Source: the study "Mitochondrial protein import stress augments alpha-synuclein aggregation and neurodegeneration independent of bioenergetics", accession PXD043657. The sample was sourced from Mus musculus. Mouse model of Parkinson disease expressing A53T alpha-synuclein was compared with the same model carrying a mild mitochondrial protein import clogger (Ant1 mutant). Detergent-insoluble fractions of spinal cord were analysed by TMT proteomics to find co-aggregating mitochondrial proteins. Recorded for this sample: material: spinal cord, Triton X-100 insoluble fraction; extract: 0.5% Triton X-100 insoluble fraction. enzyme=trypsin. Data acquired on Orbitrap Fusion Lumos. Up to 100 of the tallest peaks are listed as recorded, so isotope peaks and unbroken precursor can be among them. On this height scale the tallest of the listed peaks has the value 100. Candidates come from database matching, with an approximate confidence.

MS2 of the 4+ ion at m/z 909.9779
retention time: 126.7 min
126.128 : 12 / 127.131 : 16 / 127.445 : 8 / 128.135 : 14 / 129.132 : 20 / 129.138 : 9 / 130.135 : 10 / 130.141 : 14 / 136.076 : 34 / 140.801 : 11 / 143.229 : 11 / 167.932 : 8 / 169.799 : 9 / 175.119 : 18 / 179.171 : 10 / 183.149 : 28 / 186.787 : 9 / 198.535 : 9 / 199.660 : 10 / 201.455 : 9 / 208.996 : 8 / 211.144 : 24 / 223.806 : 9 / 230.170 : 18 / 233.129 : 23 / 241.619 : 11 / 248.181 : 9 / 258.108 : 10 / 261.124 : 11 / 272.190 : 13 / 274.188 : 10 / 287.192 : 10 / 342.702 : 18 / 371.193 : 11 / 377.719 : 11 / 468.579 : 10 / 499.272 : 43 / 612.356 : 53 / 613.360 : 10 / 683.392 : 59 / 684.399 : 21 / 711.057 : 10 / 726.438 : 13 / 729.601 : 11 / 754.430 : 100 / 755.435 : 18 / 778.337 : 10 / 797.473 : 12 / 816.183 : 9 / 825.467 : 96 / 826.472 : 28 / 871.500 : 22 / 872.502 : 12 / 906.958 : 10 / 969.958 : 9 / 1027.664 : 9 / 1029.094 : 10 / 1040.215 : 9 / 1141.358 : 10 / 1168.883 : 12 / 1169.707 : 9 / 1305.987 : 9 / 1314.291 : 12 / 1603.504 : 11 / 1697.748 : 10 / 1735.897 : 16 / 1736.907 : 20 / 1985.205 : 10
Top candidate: [+229.1629]-GPDLAAAPYSTQNSSVLPLYENTFQELQVVR (fairly confident)
Formula: C160[13C]4H255N40[15N]O52; Theoretical neutral mass: 3635.8674 Da; Backbone bonds with an ion: 10 of 30; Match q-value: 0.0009; Measured neutral mass: 3635.882 Da; Residues the ladder does not order: P2-D3, P8-L17, P18-F24, Q25-V29
Explained peaks:
y1 175.119
y2 274.188
y7 871.500
y14 1735.897
b1 287.192
b3 499.272
b4 612.356
b5 683.392
b6 754.430
b7 825.467
a6 726.438
a7 797.473
int LP-CO 183.149
int LP 211.144
int PY-CO 233.129
int QE 258.108
int PY 261.124
int QEL 371.193
Imm-Y 136.076
tag ion 230.170
reporter 126.128
reporter 127.131
reporter 128.135
reporter 129.132
reporter 129.138
reporter 130.135
reporter 130.141
b4 13C 613.360
b5 13C 684.399
b6 13C 755.435
b7 13C 826.472
y7 13C 872.502
y14 13C 1736.907